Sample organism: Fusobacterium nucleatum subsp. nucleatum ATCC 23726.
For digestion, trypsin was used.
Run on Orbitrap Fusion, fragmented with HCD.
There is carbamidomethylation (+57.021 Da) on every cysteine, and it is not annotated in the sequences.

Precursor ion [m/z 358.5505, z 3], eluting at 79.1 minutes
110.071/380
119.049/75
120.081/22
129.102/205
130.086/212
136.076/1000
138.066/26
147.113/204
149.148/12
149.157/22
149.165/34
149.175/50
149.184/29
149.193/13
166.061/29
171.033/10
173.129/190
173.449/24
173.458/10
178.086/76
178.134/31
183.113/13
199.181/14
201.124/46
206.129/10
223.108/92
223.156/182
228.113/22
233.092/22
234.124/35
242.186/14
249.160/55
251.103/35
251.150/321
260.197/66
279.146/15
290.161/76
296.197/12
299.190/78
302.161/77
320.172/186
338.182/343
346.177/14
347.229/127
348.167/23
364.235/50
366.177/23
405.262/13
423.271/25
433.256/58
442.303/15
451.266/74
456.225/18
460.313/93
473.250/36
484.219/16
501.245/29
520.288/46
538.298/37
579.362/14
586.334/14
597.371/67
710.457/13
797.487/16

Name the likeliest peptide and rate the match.
1. IYSLHLSLK, confident, 99%

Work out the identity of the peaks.
110.071 → imm. H
129.102 → y1-H2O
130.086 → y1-NH3
136.076 → imm. Y
147.113 → y1
173.129 → int SL-CO
183.113 → int SL-H2O
201.124 → int SL
223.108 → int YS-CO
223.156 → int LH-CO
233.092 → int YS-H2O
242.186 → y2-H2O
249.160 → a2
251.103 → int YS
251.150 → int LH
260.197 → y2
299.190 → y5++
320.172 → int SLH-H2O
338.182 → int SLH
346.177 → b3-H2O
347.229 → y3
364.235 → int LHL
442.303 → y4-H2O
451.266 → int SLHL
460.313 → y4
501.245 → int YSLH
579.362 → y5-H2O
597.371 → y5
710.457 → y6
797.487 → y7

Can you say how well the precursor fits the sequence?
With a calculated m/z of 358.5500, the error comes to +1.5 ppm.

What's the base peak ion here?
The m/z 136.076 peak is imm. Y, meaning the immonium ion of tyrosine.

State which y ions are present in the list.
y1, y2, y3, y4, y5, y6 and y7.